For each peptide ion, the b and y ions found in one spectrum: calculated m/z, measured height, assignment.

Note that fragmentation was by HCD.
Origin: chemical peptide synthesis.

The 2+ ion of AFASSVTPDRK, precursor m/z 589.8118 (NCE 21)
147.113 89 y1
219.113 474 b2
290.150 294 b3
303.214 445 y2
377.182 211 b4
445.241 399 y8(2+)
480.759 855 y9(2+)
515.294 520 y4
554.293 217 y10(2+)
563.282 267 b6
616.341 999 y5
664.330 183 b7
715.410 432 y6
802.442 364 y7
876.410 260 b9
889.474 509 y8
960.511 534 y9

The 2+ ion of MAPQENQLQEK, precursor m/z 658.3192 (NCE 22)
147.113 6 y1
203.085 28 b2
276.155 10 y2
300.138 2 b3
404.214 10 y3
428.196 4 b4
508.754 3 y8(2+)
517.298 6 y4
557.280 999 y9(2+)
592.799 35 y10(2+)
645.357 4 y5
671.282 2 b6
759.400 12 y6
799.340 2 b7
888.442 15 y7
912.424 4 b8
1016.501 7 y8
1040.483 3 b9
1113.553 38 y9
1169.526 3 b10
1184.591 2 y10

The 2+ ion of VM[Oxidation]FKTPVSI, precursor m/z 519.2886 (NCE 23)
132.102 208 y1
219.134 999 y2
247.111 417 b2
318.202 11 y3
360.691 98 b6(2+)
394.180 57 b3
410.225 140 b7(2+)
415.255 106 y4
453.741 294 b8(2+)
469.754 219 y8(2+)
516.303 47 y5
522.274 44 b4
623.322 100 b5
644.398 84 y6
720.375 49 b6
791.466 650 y7
819.443 613 b7
906.475 176 b8
938.502 67 y8

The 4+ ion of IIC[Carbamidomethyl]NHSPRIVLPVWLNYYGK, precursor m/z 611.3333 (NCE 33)
147.113 71 y1
204.134 107 y2
227.175 55 b2
367.198 185 y3
379.198 12 y6(2+)
387.206 26 b3
397.554 14 b10(3+)
472.237 17 y7(2+)
489.751 52 b8(2+)
530.261 117 y4
546.293 105 b9(2+)
562.648 14 b14(3+)
570.298 16 y9(2+)
595.827 416 b10(2+)
602.342 14 y15(3+)
626.840 17 y10(2+)
638.357 36 b16(3+)
644.304 338 y5
652.369 999 b11(2+)
700.895 212 b12(2+)
725.340 25 b6
750.429 440 b13(2+)
757.388 256 y6
843.469 50 b14(2+)
943.467 182 y7
1042.536 15 y8
1190.646 25 b10
1303.730 36 b11
1499.852 26 b13

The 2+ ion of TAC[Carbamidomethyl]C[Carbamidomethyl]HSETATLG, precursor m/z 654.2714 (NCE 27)
173.092 212 b2
189.123 851 y2
290.171 215 y3
423.647 50 b7(2+)
474.171 320 b8(2+)
509.689 275 b9(2+)
560.213 562 b10(2+)
616.755 129 b11(2+)
630.212 73 b5
717.244 73 b6
846.287 396 b7
947.335 390 b8
1018.372 671 b9
1119.419 999 b10
1135.451 63 y10

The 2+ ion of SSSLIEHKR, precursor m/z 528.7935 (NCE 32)
175.071 184 b2
175.119 331 y1
262.103 145 b3
303.214 148 y2
341.703 162 y5(2+)
375.187 136 b4
398.245 186 y6(2+)
440.273 344 y3
441.761 478 y7(2+)
485.277 288 y8(2+)
488.271 48 b5
569.315 857 y4
682.399 999 y5
754.373 31 b7
795.484 274 y6
882.516 483 y7

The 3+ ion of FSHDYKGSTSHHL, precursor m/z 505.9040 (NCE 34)
132.102 130 y1
235.108 137 b2
247.130 54 y4(2+)
269.161 999 y2
372.167 207 b3
389.680 63 b6(2+)
406.220 129 y3
433.728 137 y8(2+)
487.194 597 b4
515.259 163 y9(2+)
572.773 187 y10(2+)
594.299 232 y5
624.276 221 b11(2+)
641.302 322 y11(2+)
650.257 118 b5
681.331 171 y6
684.818 287 y12(2+)
692.805 78 b12(2+)
738.353 773 y7
866.448 127 y8
1029.511 130 y9
1144.538 66 y10

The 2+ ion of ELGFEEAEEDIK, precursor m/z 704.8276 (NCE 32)
147.113 229 y1
243.134 225 b2
260.197 471 y2
300.155 158 b3
375.224 239 y3
447.224 39 b4
504.266 280 y4
555.253 10 y9(2+)
576.266 12 b5
633.309 284 y5
704.346 686 y6
833.389 700 y7
962.431 881 y8
1109.500 190 y9
1166.521 999 y10

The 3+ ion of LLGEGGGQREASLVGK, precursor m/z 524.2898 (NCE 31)
147.113 52 y1
204.134 195 y2
227.175 108 b2
284.197 17 b3
303.203 70 y3
413.239 4 b4
416.287 12 y4
470.261 5 b5
494.283 1 y9(2+)
503.319 14 y5
522.793 5 y10(2+)
551.304 21 y11(2+)
574.356 9 y6
578.291 7 b12(2+)
579.815 158 y12(2+)
644.336 59 y13(2+)
672.847 999 y14(2+)
684.367 1 b14(2+)
703.398 6 y7
729.389 223 y15(2+)
859.500 2 y8
1101.601 1 y11
1155.575 9 b12
1158.623 5 y12

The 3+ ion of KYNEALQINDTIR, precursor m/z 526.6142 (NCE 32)
136.074 16 immonium Y
175.119 162 y1
268.129 16 b4(2+)
288.203 68 y2
303.648 69 b5(2+)
360.190 46 b6(2+)
366.206 9 y6(2+)
389.251 292 y3
406.208 13 b3
504.278 251 y4
535.251 204 b4
606.288 582 b5
618.321 999 y5
702.362 61 b12(2+)
719.372 381 b6
731.405 644 y6
847.431 273 b7
859.463 152 y7
960.515 14 b8
972.547 14 y8

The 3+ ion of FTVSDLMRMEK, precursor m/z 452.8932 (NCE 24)
147.113 116 y1
249.123 155 b2
404.214 50 y6(2+)
407.196 15 y3
461.728 65 y7(2+)
505.244 401 y8(2+)
554.778 999 y9(2+)
563.297 44 y4
605.302 540 y10(2+)
694.337 48 y5
807.422 33 y6
922.448 52 y7
1009.481 123 y8

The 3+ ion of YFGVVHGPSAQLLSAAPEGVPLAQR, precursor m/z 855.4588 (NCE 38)
175.119 156 y1
292.679 11 y5(2+)
303.178 32 y2
311.139 101 b2
368.160 81 b3
374.215 55 y3
467.229 56 b4
483.772 63 y9(2+)
487.299 17 y4
508.253 28 b10(2+)
519.291 12 y10(2+)
572.283 83 b11(2+)
584.352 615 y5
628.825 28 b12(2+)
683.420 34 y6
703.356 95 b6
740.441 298 y7
760.378 67 b7
869.484 115 y8
931.510 16 y19(2+)
944.462 32 b9
966.537 999 y9
1015.500 71 b10
1037.574 136 y10
1108.611 62 y11
1143.558 208 b11
1195.629 125 b24(2+)
1195.643 125 y12
1256.642 108 b12
1308.727 33 y13
1369.726 20 b13
1527.795 20 b15
1598.833 18 b16

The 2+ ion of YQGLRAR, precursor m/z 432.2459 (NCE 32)
175.119 999 y1
246.156 88 y2
286.685 37 y5(2+)
292.129 134 b2
349.151 31 b3
350.714 187 y6(2+)
402.257 33 y3
572.363 247 y5
618.336 153 b5
700.421 51 y6